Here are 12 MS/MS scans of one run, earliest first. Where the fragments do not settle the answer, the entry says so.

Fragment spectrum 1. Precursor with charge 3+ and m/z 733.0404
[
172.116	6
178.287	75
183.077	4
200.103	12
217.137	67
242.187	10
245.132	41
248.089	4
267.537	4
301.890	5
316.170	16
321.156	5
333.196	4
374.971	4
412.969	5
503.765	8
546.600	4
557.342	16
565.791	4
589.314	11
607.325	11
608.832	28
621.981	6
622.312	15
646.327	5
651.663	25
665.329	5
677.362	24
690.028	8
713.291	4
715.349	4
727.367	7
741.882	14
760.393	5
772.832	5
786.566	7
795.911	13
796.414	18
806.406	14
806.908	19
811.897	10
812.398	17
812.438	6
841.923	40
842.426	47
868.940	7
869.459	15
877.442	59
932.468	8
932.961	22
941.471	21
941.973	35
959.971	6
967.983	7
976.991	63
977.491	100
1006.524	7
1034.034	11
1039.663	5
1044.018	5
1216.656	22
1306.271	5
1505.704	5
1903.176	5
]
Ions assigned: 812.438 is y(8) | 869.459 is y(9) | 1006.524 is y(10) | 503.765 is y(10)²⁺ | 1216.656 is y(12) | 608.832 is y(12)²⁺ | 677.362 is y(13)²⁺ | 741.882 is y(14)²⁺ | 806.406 is y(15)²⁺ | 841.923 is y(16)²⁺ | 877.442 is y(17)²⁺ | 941.471 is y(18)²⁺ | 976.991 is y(19)²⁺ | 651.663 is y(19)³⁺ | 245.132 is b(2) | 316.170 is b(3) | 715.349 is b(7) | 932.468 is y(18)-H2O²⁺ | 932.961 is y(18)-NH3²⁺ | 967.983 is y(19)-H2O²⁺ | 217.137 is a(2) | 727.367 is precursor-NH3³⁺ | 200.103 is int(AQ) | 806.908 is y(15)²⁺ M+1 | 842.426 is y(16)²⁺ M+1 | 941.973 is y(18)²⁺ M+1 | 977.491 is y(19)²⁺ M+1
Leading candidate: MLAQAAEEHPLHGGTGIAHTR, almost certain
Modified residues: none | Calculated monoisotopic mass: 2196.0858 Da | Precursor error: +6.2 ppm | Precursor neutral mass: 2196.099 Da

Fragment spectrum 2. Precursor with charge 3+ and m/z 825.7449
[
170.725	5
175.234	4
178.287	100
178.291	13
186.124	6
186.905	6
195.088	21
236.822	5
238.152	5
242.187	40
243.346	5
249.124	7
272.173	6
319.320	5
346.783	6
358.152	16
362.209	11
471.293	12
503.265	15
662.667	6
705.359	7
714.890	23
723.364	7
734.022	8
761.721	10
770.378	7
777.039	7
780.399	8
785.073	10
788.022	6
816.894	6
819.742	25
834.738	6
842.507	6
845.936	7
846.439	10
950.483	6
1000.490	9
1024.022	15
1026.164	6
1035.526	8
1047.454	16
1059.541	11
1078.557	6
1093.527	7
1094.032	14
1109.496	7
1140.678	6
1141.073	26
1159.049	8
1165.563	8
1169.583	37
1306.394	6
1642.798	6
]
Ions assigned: nothing assigned
Leading candidate: not identified
Precursor neutral mass: 2474.213 Da

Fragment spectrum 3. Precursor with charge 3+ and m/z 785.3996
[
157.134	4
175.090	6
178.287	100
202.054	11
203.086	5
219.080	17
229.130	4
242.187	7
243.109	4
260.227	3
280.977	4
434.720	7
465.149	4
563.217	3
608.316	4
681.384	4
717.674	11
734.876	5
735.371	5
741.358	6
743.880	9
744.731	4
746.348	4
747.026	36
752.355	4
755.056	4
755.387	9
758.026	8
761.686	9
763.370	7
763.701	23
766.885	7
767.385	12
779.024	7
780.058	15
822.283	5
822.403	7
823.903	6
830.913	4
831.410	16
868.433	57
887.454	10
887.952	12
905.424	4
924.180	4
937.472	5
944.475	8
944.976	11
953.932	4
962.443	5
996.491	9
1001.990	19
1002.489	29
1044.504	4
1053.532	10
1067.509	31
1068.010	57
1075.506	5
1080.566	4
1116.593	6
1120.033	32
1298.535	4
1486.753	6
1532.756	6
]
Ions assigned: 608.316 is y(5) | 868.433 is y(7) | 434.720 is y(7)²⁺ | 996.491 is y(8) | 1116.593 is b(12) | 1486.753 is b(15) | 743.880 is b(15)²⁺ | 734.876 is b(15)-H2O²⁺ | 735.371 is b(15)-NH3²⁺
Leading candidate: GKGTVSTESGVLNQQPYGFNTR(me), less likely
Precursor neutral mass: 2353.177 Da

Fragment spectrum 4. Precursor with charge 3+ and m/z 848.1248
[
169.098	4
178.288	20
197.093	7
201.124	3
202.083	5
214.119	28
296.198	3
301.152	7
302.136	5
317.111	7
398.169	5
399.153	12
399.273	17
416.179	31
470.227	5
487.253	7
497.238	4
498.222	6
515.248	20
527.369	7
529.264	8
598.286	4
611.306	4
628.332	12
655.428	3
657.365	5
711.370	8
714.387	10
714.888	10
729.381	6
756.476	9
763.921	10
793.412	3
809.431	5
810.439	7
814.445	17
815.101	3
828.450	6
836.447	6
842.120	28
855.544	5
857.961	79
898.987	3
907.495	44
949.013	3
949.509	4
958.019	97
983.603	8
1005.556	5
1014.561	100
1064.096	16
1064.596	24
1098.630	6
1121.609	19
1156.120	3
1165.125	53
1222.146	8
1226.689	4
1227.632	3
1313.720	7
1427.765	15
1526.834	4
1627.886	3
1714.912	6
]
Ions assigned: 399.273 is y(3) | 527.369 is y(4) | 655.428 is y(5) | 756.476 is y(6) | 855.544 is y(7) | 983.603 is y(8) | 1098.630 is y(9) | 1226.689 is y(10) | 1313.720 is y(11) | 657.365 is y(11)²⁺ | 1427.765 is y(12) | 714.387 is y(12)²⁺ | 1526.834 is y(13) | 763.921 is y(13)²⁺ | 1627.886 is y(14) | 814.445 is y(14)²⁺ | 1714.912 is y(15) | 857.961 is y(15)²⁺ | 907.495 is y(16)²⁺ | 958.019 is y(17)²⁺ | 1014.561 is y(18)²⁺ | 1064.096 is y(19)²⁺ | 1121.609 is y(20)²⁺ | 1165.125 is y(21)²⁺ | 1222.146 is y(22)²⁺ | 815.101 is y(22)³⁺ | 214.119 is b(2) | 301.152 is b(3) | 416.179 is b(4) | 515.248 is b(5) | 628.332 is b(6) | 729.381 is b(7) | 828.450 is b(8) | 898.987 is y(16)-NH3²⁺ | 949.013 is y(17)-H2O²⁺ | 949.509 is y(17)-NH3²⁺ | 1005.556 is y(18)-H2O²⁺ | 1156.120 is y(21)-H2O²⁺ | 197.093 is b(2)-NH3 | 398.169 is b(4)-H2O | 399.153 is b(4)-NH3 | 497.238 is b(5)-H2O | 498.222 is b(5)-NH3 | 611.306 is b(6)-NH3 | 711.370 is b(7)-H2O | 810.439 is b(8)-H2O | 487.253 is a(5) | 842.120 is precursor-H2O³⁺ | 201.124 is int(TV) | 202.083 is int(NS) | 302.136 is int(SDV) | 317.111 is int(NSD) | 714.888 is y(12)²⁺ M+1 | 1064.596 is y(19)²⁺ M+1
Leading candidate: VNSDVLTVSTVNSQDQVTQKPLR(me), highly likely
Modified residues: methylation on R23 | Calculated monoisotopic mass: 2541.3398 Da | Precursor error: +5.0 ppm | Precursor neutral mass: 2541.353 Da

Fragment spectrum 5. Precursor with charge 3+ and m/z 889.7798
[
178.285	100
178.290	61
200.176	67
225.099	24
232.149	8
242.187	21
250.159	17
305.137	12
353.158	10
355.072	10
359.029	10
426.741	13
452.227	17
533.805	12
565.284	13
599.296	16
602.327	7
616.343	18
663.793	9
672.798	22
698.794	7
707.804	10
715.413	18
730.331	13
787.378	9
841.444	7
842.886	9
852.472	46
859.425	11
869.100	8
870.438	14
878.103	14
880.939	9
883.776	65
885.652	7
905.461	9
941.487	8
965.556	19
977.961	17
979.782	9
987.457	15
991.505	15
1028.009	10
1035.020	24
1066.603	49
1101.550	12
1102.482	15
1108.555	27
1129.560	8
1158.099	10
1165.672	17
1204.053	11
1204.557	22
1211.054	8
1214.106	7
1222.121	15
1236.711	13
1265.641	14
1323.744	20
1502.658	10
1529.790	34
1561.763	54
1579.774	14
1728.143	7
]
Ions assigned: 616.343 is y(5) | 715.413 is y(6) | 852.472 is y(7) | 426.741 is y(7)²⁺ | 965.556 is y(8) | 1066.603 is y(9) | 533.805 is y(9)²⁺ | 1165.672 is y(10) | 1236.711 is y(11) | 1323.744 is y(12) | 905.461 is y(16)²⁺ | 991.505 is y(18)²⁺ | 1035.020 is y(19)²⁺ | 1108.555 is y(20)²⁺ | 1158.099 is y(21)²⁺ | 1222.121 is y(22)²⁺ | 1265.641 is y(23)²⁺ | 225.099 is b(2) | 353.158 is b(3) | 452.227 is b(4) | 599.296 is b(5) | 787.378 is b(7) | 987.457 is b(9) | 1102.482 is b(10) | 672.798 is b(12)²⁺ | 1502.658 is b(14) | 663.793 is b(12)-H2O²⁺ | 707.804 is b(13)-NH3²⁺ | 842.886 is b(16)-H2O²⁺ | 883.776 is precursor-H2O³⁺
Leading candidate: HSQVFSTAEDNQSAVTIHVLQGE(me)R, more likely than not
Precursor neutral mass: 2666.318 Da

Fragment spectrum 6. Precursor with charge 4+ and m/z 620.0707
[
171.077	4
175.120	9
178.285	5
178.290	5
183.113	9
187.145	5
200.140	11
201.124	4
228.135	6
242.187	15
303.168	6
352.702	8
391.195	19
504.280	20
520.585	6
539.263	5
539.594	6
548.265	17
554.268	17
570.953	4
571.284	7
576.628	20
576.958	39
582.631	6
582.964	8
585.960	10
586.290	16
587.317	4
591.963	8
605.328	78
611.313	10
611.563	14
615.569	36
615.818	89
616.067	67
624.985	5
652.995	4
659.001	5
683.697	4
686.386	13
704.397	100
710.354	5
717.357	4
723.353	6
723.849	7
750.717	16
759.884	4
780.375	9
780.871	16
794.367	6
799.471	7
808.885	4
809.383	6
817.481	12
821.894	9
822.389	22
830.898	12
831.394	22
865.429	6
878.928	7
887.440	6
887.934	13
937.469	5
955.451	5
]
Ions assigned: 175.120 is y(1) | 391.195 is y(3) | 504.280 is y(4) | 605.328 is y(5) | 303.168 is y(5)²⁺ | 704.397 is y(6) | 352.702 is y(6)²⁺ | 817.481 is y(7) | 750.717 is y(21)³⁺ | 228.135 is b(2) | 586.290 is b(6) | 723.353 is b(14)²⁺ | 780.375 is b(15)²⁺ | 520.585 is b(15)³⁺ | 830.898 is b(16)²⁺ | 554.268 is b(16)³⁺ | 887.440 is b(17)²⁺ | 591.963 is b(17)³⁺ | 624.985 is b(18)³⁺ | 587.317 is y(5)-H2O | 686.386 is y(6)-H2O | 799.471 is y(7)-H2O | 821.894 is b(16)-H2O²⁺ | 822.389 is b(16)-NH3²⁺ | 878.928 is b(17)-NH3²⁺ | 200.140 is a(2) | 615.569 is precursor-H2O⁴⁺ | 615.818 is precursor-NH3⁴⁺ | 183.113 is int(VT-H2O) | 201.124 is int(VT) | 616.067 is precursor-NH3⁴⁺ M+1 | 723.849 is b(14)²⁺ M+1 | 780.871 is b(15)²⁺ M+1 | 831.394 is b(16)²⁺ M+1
Leading candidate: QVSDGVAHIHAS(-h2o)FNNTIVTITDR, less likely; alternatively QVSD(-h2o)GVAHIHASFNNTIVTITDR, less likely; alternatively QVS(-h2o)DGVAHIHASFNNTIVTITDR, less likely
Precursor neutral mass: 2476.254 Da

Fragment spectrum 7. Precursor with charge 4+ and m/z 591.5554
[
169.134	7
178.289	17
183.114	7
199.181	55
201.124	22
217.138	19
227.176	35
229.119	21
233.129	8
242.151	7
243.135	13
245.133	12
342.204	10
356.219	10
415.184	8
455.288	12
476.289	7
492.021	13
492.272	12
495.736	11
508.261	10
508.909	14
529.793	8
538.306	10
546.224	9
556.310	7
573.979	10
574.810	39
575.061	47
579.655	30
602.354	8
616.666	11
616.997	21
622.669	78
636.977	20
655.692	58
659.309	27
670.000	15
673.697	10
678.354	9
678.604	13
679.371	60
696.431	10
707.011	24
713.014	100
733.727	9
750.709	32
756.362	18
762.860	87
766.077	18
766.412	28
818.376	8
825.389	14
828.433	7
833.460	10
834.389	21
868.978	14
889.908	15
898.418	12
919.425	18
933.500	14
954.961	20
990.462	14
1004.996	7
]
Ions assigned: 762.860 is y(13)²⁺ | 508.909 is y(13)³⁺ | 834.389 is y(14)²⁺ | 898.418 is y(15)²⁺ | 954.961 is y(16)²⁺ | 636.977 is y(16)³⁺ | 670.000 is y(17)³⁺ | 713.014 is y(18)³⁺ | 750.709 is y(19)³⁺ | 227.176 is b(2) | 356.219 is b(3) | 455.288 is b(4) | 696.431 is b(6) | 889.908 is y(15)-NH3²⁺ | 199.181 is a(2) | 342.204 is int(LEV)
Leading candidate: ILEVLQE(me)PDNHHVSAEDLYK, about even
Precursor neutral mass: 2362.192 Da

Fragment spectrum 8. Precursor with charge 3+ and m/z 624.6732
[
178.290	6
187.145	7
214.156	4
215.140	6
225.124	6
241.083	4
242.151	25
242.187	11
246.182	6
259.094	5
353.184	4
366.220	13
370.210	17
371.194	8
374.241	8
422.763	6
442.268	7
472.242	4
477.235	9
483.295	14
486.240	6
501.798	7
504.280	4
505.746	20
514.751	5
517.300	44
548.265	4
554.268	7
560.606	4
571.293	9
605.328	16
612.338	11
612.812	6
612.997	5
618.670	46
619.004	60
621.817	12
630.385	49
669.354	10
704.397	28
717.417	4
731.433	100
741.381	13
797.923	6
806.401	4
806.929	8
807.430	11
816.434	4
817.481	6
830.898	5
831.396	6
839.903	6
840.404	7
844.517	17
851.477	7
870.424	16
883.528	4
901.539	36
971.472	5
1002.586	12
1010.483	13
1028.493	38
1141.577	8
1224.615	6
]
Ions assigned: 246.182 is y(2) | 374.241 is y(3) | 517.300 is y(4) | 630.385 is y(5) | 731.433 is y(6) | 366.220 is y(6)²⁺ | 844.517 is y(7) | 422.763 is y(7)²⁺ | 901.539 is y(8) | 1002.586 is y(9) | 501.798 is y(9)²⁺ | 242.151 is b(2) | 370.210 is b(3) | 483.295 is b(4) | 612.338 is b(5) | 741.381 is b(6) | 870.424 is b(7) | 971.472 is b(8) | 1028.493 is b(9) | 1141.577 is b(10) | 883.528 is y(8)-H2O | 442.268 is y(8)-H2O²⁺ | 806.929 is y(14)-H2O²⁺ | 225.124 is b(2)-NH3 | 353.184 is b(3)-NH3 | 1010.483 is b(9)-H2O | 1224.615 is b(11)-H2O | 214.156 is a(2) | 618.670 is precursor-H2O³⁺ | 187.145 is int(LT-CO) | 215.140 is int(LT) | 241.083 is int(EE-H2O) | 259.094 is int(EE) | 371.194 is int(QIE) | 619.004 is precursor-H2O³⁺ M+1 | 807.430 is y(14)-H2O²⁺ M+1
Leading candidate: LQQIEEETGLTIE(me)QVK, highly likely
Modified residues: methylation on E13 | Calculated monoisotopic mass: 1870.9888 Da | Precursor error: +4.8 ppm | Precursor neutral mass: 1870.998 Da

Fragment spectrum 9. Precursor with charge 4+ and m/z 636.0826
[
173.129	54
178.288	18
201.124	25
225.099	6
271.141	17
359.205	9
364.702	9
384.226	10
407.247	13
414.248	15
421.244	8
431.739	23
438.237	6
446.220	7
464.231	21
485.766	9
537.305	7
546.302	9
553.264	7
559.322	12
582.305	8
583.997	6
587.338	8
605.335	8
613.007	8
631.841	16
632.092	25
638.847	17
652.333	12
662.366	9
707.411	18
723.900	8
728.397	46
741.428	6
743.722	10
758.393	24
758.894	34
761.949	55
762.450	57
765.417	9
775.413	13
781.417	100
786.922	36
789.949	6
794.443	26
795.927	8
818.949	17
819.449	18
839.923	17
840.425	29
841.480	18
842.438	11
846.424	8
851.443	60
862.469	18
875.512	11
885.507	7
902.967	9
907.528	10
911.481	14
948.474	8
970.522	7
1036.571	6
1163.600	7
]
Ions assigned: 553.264 is y(5) | 765.417 is y(7) | 862.469 is y(8) | 431.739 is y(8)²⁺ | 225.099 is b(2) | 758.393 is b(14)²⁺ | 839.923 is b(15)²⁺ | 758.894 is b(14)²⁺ M+1 | 840.425 is b(15)²⁺ M+1
Leading candidate: SHIVQSWLHAAGIDYPLVEGGYK as its M+1 isotope, highly likely
Modified residues: none | Calculated monoisotopic mass: 2539.2860 Da | Precursor neutral mass: 2540.301 Da (M+1 peak)

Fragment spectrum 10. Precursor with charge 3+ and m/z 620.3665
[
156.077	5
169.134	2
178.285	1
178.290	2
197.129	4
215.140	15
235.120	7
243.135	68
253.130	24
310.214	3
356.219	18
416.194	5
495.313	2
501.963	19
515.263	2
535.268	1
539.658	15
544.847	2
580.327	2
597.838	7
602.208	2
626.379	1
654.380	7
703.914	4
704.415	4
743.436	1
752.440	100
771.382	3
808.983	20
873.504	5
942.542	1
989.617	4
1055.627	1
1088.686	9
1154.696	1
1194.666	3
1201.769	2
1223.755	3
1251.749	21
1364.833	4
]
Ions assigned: 156.077 is y(1) | 253.130 is y(2) | 416.194 is y(3) | 515.263 is y(4) | 1194.666 is y(10) | 597.838 is y(10)²⁺ | 654.380 is y(11)²⁺ | 703.914 is y(12)²⁺ | 752.440 is y(13)²⁺ | 501.963 is y(13)³⁺ | 808.983 is y(14)²⁺ | 539.658 is y(14)³⁺ | 873.504 is y(15)²⁺ | 243.135 is b(2) | 356.219 is b(3) | 235.120 is y(2)-H2O | 743.436 is y(13)-H2O²⁺ | 215.140 is a(2) | 169.134 is int(PV-CO) | 197.129 is int(PV) | 310.214 is int(IPV) | 704.415 is y(12)²⁺ M+1
Leading candidate: IEIPVLPLRDVVVYPH, almost certain
Modified residues: none | Calculated monoisotopic mass: 1858.0717 Da | Precursor error: +3.2 ppm | Precursor neutral mass: 1858.078 Da

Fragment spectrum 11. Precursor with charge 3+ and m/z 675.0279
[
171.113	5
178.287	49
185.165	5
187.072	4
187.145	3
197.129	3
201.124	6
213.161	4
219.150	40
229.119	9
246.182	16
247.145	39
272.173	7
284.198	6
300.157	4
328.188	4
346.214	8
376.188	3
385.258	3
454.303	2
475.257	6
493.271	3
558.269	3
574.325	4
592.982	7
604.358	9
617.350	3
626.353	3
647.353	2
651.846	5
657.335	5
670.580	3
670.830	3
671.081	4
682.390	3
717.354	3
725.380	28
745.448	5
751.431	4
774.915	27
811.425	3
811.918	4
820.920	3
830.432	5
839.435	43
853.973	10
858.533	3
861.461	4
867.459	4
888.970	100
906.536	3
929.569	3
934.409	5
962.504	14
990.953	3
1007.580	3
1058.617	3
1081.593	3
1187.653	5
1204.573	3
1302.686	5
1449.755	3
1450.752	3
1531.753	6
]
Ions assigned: 246.182 is y(2) | 617.350 is y(5) | 745.448 is y(6) | 858.533 is y(7) | 929.569 is y(8) | 1058.617 is y(9) | 1187.653 is y(10) | 1302.686 is y(11) | 651.846 is y(11)²⁺ | 1449.755 is y(12) | 725.380 is y(12)²⁺ | 774.915 is y(13)²⁺ | 839.435 is y(14)²⁺ | 888.970 is y(15)²⁺ | 592.982 is y(15)³⁺ | 962.504 is y(16)²⁺ | 247.145 is b(2) | 346.214 is b(3) | 475.257 is b(4) | 574.325 is b(5) | 830.432 is y(14)-H2O²⁺ | 219.150 is a(2) | 201.124 is int(VE-CO) | 229.119 is int(VE) | 328.188 is int(VEV) | 376.188 is int(FVE) | 1450.752 is y(12) M+1
Leading candidate: VFVEVFDEEALKLE(me)DVK, about even; alternatively VFVEVFDEEALKLED(me)VK, less likely
Precursor neutral mass: 2022.062 Da

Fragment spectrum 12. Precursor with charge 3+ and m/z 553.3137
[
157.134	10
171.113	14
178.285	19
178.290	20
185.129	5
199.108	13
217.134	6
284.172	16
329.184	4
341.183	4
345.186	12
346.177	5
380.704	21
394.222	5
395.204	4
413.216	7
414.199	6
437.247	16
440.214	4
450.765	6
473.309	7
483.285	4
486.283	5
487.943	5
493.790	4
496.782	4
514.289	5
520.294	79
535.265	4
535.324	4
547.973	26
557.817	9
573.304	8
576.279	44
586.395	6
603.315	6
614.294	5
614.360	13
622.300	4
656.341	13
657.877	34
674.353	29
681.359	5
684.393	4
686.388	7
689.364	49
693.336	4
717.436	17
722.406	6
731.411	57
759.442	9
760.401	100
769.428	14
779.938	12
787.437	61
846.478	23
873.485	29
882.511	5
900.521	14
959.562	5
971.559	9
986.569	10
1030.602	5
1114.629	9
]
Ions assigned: 473.309 is y(4) | 586.395 is y(5) | 717.436 is y(6) | 846.478 is y(7) | 959.562 is y(8) | 1030.602 is y(9) | 414.199 is b(5) | 1114.629 is y(10)-NH3 | 557.817 is y(10)-NH3²⁺ | 614.360 is y(11)-NH3²⁺ | 681.359 is b(8)-H2O
Leading candidate: GAE(me)AALTALEMINVLK, less likely
Precursor neutral mass: 1656.919 Da

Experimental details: The sample derives from Escherichia coli. Protease used: trypsin. Fragmentation by HCD; spectra measured on Orbitrap Fusion Lumos.